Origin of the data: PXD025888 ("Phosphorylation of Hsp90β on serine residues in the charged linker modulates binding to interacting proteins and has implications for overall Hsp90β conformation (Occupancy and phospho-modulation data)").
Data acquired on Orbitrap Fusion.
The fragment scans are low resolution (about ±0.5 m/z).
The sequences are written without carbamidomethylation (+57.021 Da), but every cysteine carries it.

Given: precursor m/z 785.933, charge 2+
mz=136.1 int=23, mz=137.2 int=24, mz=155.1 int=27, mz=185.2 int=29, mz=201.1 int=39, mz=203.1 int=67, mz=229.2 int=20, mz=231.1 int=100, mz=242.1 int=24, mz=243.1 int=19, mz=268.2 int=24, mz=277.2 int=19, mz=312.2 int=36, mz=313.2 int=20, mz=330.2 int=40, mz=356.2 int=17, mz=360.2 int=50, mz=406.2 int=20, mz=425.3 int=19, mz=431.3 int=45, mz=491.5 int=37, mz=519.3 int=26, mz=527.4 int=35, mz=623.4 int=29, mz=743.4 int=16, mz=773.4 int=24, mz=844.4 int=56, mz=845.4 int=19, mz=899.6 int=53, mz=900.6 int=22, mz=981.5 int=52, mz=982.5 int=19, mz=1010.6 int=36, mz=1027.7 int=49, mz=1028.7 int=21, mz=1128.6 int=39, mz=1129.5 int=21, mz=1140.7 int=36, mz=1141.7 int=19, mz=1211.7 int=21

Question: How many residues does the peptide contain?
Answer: Number of residues: 13.

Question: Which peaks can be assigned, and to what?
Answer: b(2) at 231.1; a(2) at 203.1; y(7) at 899.6; b(3) at 360.2; y(8) at 1027.7; b(4) at 431.3; y(4)-H2O at 491.5; y(9) at 1140.7; y(8)-NH3 at 1010.6; y(5) at 623.4; y(1) at 155.1; y(2) at 268.2; y(1)-H2O at 137.2; imm Y at 136.1; y(7)+i at 900.6; y(10) at 1211.7; y(8)+i at 1028.7; y(9)+i at 1141.7

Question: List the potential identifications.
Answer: TEEALQLYNQIIK(+8) (high)

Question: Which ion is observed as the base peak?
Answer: Identity of m/z 231.1: b(2) - the first 2 residues (TE), charge 1+.

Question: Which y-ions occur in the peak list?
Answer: y1, y2, y5, y7, y8, y9 and y10.